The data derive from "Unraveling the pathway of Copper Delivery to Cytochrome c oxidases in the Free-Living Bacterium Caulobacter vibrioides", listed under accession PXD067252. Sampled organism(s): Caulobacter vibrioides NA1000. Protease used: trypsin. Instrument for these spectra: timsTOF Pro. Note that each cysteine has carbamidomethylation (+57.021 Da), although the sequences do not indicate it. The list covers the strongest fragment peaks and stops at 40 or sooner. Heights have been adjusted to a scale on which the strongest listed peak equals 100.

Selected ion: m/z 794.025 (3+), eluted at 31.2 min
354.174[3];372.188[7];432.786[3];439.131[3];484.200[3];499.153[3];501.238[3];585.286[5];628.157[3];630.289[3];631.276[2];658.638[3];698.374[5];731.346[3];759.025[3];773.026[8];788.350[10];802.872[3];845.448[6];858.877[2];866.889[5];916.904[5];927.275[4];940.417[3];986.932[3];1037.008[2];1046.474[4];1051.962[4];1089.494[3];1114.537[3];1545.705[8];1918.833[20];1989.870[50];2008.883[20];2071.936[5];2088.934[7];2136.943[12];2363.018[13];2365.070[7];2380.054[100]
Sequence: DKQEEGEEM(ox)AKEDFLSWHR [0.90]
Modifications: oxidation on M9 | Formula: C101H150N28O37S | Matched intensity: 51% | Backbone bonds with an ion: 7 of 18 | Protein: Acyl-CoA dehydrogenase (CCNA_01368, A0A0H3C7R5) | Protein's organism: Caulobacter vibrioides | Precursor neutral mass: 2379.053 Da | Order not shown by the fragments: D1-K2, E5-K11, E12-D13, S16-R19
Identified fragments: 585.286 y4, 698.374 y5, 845.448 y6, 1089.494 y8, 940.417 y15(2+), 2008.883 y16, 2136.943 y17, 372.188 b3, 501.238 b4, 866.889 y14-18(2+), 354.174 b3-18, 484.200 b4-17, 788.350 precursor-17(3+), 2380.054 precursor